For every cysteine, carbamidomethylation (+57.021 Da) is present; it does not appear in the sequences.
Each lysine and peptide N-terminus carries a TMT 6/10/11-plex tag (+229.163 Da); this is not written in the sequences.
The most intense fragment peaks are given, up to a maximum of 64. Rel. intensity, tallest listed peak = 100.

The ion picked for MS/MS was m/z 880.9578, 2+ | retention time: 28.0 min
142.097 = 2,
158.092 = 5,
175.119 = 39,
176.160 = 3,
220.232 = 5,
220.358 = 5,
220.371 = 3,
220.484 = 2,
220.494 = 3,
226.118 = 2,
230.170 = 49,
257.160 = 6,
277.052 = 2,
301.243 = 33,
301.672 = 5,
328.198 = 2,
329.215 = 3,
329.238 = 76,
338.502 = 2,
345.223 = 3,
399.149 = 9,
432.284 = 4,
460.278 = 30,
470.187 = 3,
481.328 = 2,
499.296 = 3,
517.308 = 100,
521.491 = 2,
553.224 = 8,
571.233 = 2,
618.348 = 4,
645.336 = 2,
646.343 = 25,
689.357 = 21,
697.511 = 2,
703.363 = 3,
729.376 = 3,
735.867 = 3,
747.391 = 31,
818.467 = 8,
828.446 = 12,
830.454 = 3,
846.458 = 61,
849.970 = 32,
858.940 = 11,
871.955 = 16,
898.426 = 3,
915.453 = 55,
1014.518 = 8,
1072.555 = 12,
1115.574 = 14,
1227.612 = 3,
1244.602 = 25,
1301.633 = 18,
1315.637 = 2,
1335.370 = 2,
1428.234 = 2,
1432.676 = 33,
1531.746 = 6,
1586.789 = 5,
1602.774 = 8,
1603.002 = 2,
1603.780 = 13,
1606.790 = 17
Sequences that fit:
* VMGETVPEGDATAVR (prob. 0.99)
Modifications: only the fixed ones
Elemental formula: C71[13C]4H126N19[15N]O26S
Monoisotopic mass: 1759.8977 Da
Precursor mass error: +1.9 ppm
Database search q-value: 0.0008
Neutral mass: 1759.901 Da
Assigned peaks: 329.238 (b1+); 846.458 (b6+); 915.453 (y9+); 230.170 (intact tag); 175.119 (y1+); 301.243 (a1+); 1432.676 (y14+); 747.391 (b5+); 460.278 (b2+); 646.343 (b4+); 1244.602 (b10+); 689.357 (y7+); 1301.633 (y13+); 871.955 (p-H2O++); 1115.574 (y11+); 1072.555 (b8+); 828.446 (b6-H2O+); 399.149 (int. PEGD); 818.467 (a6+); 1014.518 (y10+); 257.160 (y2-NH3+); 158.092 (y1-NH3+); 1586.789 (b14+); 432.284 (a2+); 618.348 (a4+); 898.426 (y9-NH3+); 729.376 (b5-H2O+); 345.223 (y3+); 470.187 (int. PEGDA); 571.233 (int. PEGDAT); 1315.637 (b11+); 328.198 (y3-NH3+)

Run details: The specimen is from Oceanidesulfovibrio marinus. Sample details: run type: fraction series; strain: CS1; material: cells. Digest: trypsin. Precursors were fragmented using HCD; instrument: Q Exactive Plus.